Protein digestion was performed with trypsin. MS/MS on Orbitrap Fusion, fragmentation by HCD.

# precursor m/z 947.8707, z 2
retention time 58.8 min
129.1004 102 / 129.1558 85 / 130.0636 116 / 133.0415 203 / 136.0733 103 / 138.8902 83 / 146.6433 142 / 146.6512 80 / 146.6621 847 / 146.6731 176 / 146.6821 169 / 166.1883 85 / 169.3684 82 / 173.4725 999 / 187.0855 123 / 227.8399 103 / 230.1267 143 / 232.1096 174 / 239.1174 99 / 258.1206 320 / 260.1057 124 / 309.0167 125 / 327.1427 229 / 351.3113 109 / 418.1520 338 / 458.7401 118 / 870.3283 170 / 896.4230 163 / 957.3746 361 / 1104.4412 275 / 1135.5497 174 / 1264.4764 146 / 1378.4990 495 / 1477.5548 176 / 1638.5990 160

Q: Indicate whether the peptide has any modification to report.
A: Yes, it has carbamidomethylation on C3, carbamidomethylation on C6, carbamidomethylation on C9 and carbamidomethylation on C12.

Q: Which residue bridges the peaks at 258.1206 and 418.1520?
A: The two peaks differ by 160.0314; this matches cysteine (C) with carbamidomethylation, residue mass 160.0306.

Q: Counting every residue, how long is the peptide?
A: Peptide length = 15 residues.

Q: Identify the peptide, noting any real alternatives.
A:
1. AWC(cam)VNC(cam)FSC(cam)STC(cam)NTK	99%

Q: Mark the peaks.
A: {"y1-H2O": 129.1004, "Imm-C(cam)": 133.0415, "a2": 230.1267, "b2": 258.1206, "b3": 418.1520, "y7": 870.3283, "y8": 957.3746, "y9": 1104.4412, "y10": 1264.4764, "y11": 1378.4990, "y12": 1477.5548}

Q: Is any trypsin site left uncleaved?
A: The peptide contains none.